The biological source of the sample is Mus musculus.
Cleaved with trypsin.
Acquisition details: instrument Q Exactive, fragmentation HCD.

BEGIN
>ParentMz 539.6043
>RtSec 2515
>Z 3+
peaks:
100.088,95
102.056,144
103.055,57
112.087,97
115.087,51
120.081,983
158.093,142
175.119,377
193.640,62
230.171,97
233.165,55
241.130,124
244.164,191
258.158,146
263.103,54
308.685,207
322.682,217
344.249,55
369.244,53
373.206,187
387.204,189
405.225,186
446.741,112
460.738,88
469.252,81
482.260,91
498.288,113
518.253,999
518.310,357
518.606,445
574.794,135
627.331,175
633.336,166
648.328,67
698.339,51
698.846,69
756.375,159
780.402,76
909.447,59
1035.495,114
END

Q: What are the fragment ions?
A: 175.119 (y1) | 193.640 (b1^2+) | 258.158 (b2^2+) | 322.682 (b3^2+) | 387.204 (b4^2+) | 460.738 (b5^2+) | 1035.495 (b6) | 518.253 (b6^2+) | 574.794 (b7^2+) | 648.328 (b8^2+) | 158.093 (y1-NH3) | 405.225 (y3-CH4SO) | 518.310 (y4-CH4SO) | 633.336 (y5-CH4SO) | 780.402 (y6-CH4SO) | 909.447 (y7-CH4SO) | 498.288 (b2-NH3) | 627.331 (b3-NH3) | 756.375 (b4-NH3) | 263.103 (int. FD) | 102.056 (imm. E) | 112.087 (imm. R-NH3) | 120.081 (imm. F) | 230.171 (tag ion)

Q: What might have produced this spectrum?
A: (tmt)-REEEFDLFM(ox)R
Conf.: firm

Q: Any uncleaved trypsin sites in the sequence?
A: Yes, 1: after R1.

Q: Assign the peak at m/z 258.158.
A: The peak at m/z 258.158 comes from b2^2+, that is, the first 2 residues (RE), charge 2+.

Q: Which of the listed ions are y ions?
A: y1.

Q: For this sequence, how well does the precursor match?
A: Using the theoretical m/z of 539.6029, one obtains an error of +2.7 ppm.